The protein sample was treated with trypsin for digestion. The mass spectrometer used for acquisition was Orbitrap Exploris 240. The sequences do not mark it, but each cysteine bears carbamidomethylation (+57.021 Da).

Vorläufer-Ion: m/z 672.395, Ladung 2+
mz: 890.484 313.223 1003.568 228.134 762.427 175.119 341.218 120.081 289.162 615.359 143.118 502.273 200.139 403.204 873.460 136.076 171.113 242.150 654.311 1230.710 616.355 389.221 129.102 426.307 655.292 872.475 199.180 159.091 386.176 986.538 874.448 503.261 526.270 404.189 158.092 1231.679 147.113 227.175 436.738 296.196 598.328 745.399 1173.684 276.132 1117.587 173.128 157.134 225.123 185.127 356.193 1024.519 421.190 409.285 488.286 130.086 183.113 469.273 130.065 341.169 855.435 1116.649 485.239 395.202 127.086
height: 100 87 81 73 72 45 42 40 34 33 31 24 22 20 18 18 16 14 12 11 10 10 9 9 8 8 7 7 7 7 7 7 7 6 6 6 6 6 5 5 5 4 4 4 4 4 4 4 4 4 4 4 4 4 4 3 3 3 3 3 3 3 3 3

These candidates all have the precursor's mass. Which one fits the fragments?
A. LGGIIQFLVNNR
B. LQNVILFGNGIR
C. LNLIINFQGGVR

LGGIIQFLVNNR, labeled A. A count of matched b and y ions gives 13 for A, 4 for B and 7 for C.

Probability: 99%
Assignments: imm. F 120.08, a2 143.12, y1-17 158.09, b2 171.11, y1 175.12, int(II-28) 199.18, a3 200.14, int(II) 227.18, b3 228.13, int(IQ) 242.15, int(QF) 276.13, y2 289.16, a4 313.22, b4 341.22, y3-17 386.18, int(IQF) 389.22, y3 403.20, int(QFLV) 488.29, y4 502.27, y5-17 598.33, y5 615.36, y6-17 745.40, y6 762.43, y7-17 873.46, y7 890.48, y8-17 986.54, y8 1003.57, y9 1116.65, y10 1173.68